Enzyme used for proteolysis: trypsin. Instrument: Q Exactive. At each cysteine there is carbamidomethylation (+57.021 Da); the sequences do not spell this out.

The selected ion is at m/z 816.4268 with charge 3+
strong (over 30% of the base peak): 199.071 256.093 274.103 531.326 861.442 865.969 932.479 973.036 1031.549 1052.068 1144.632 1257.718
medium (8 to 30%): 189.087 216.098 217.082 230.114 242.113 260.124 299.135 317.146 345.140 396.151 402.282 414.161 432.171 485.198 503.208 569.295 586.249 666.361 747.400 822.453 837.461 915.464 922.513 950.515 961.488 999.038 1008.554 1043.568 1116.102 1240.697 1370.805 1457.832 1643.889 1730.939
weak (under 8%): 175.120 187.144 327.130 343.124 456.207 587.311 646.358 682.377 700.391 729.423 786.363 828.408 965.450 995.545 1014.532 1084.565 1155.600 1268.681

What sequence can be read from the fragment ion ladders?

Precursor m/z 816.4268, charge 3+, neutral mass 2446.259 Da.

Take water plus a proton (19.018) as the start and read the y series from the C-terminus:
y? 402.282: +383.264 = a gap of unknown composition
y? 531.326: +129.044 = E
y? 646.358: +115.032 = D
y? 747.400: +101.042 = T
y? 861.442: +114.042 = N
y? 932.479: +71.037 = A
y? 1031.549: +99.070 = V
y? 1144.632: +113.083 = L/I
y? 1257.718: +113.086 = L/I
y? 1370.805: +113.087 = L/I
y? 1457.832: +87.027 = S
y? 1643.889: +186.057 = possibly A + D, or E + G
y? 1730.939: +87.050 = S
Interval from the last y ion to the full peptide (MH+): 716.33 = a gap of unknown composition

The b series goes from the N-terminus, and its starting value is a proton (1.007):
b2 217.082: +216.075 = possibly D + T, or E + S
b3 274.103: +57.021 = G
b4 345.140: +71.037 = A
b5 432.171: +87.031 = S
b6 503.208: +71.037 = A

Given the precursor mass, the b ion at 503.208 and the y ion at 1730.939 break bonds that are 214.13 apart: possibly L/I + T

Putting the steps together: <216.075>GASA<214.13>S<186.057>SLLLVANTDE<383.264>. This is not a full sequence. I and L are not distinguished.

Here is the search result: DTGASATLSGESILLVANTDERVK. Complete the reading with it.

Gap 216.075 -> DT (216.075)
Gap 214.13 -> TL (214.132)
Gap 186.057 -> GE (186.064)
Gap 383.264 -> RVK (383.264)
Whole peptide: calculated 2446.255 Da, measured 2446.259.

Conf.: 99%
Peak annotations:
402.282	y3
531.326	y4
646.358	y5
747.400	y6
861.442	y7
932.479	y8
1031.549	y9
1144.632	y10
1257.718	y11
1370.805	y12
1457.832	y13
729.423	y13++
1643.889	y15
822.453	y15++
1730.939	y16
865.969	y16++
922.513	y17++
973.036	y18++
1008.554	y19++
1052.068	y20++
1116.102	y22++
217.082	b2
274.103	b3
345.140	b4
432.171	b5
503.208	b6
1240.697	y11-NH3
199.071	b2-H2O
256.093	b3-H2O
327.130	b4-H2O
414.161	b5-H2O
485.198	b6-H2O
586.249	b7-H2O
786.363	b9-H2O
189.087	a2
317.146	a4
216.098	int(NT)
230.114	int(TGA)
242.113	int(SAT-H2O)
260.124	int(SAT)